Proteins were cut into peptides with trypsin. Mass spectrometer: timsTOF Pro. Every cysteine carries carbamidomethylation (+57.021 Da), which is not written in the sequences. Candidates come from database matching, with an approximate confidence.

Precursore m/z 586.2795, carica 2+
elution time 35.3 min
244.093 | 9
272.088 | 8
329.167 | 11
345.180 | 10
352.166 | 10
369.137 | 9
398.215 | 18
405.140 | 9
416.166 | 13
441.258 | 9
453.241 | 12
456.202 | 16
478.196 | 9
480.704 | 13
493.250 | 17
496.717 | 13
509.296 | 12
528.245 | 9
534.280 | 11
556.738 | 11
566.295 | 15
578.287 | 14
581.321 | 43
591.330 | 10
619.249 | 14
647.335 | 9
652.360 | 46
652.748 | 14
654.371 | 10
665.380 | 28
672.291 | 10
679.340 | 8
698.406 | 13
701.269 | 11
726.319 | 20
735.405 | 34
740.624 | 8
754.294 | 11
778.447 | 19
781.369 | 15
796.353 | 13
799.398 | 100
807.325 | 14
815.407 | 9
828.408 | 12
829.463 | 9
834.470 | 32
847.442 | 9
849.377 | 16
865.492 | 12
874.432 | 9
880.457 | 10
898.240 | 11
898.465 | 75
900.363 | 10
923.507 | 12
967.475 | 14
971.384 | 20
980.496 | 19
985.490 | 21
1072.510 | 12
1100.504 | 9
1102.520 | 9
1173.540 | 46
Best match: ADSVM[+15.9949]AYLASK - 0.99
Modifications: oxidation on M5; Elemental formula: C50H82N12O18S; Precursor mass error: -12.5 ppm; Intensity explained: 36%
Peak annotations: 456.202 b5-CH4SO | 493.250 y9^2+ | 581.321 y5 | 652.360 y6 | 754.294 b7 | 781.369 y7-H2O | 799.398 y7 | 849.377 b8-H2O | 880.457 y8-H2O | 898.465 y8 | 967.475 y9-H2O | 985.490 y9 | 1100.504 y10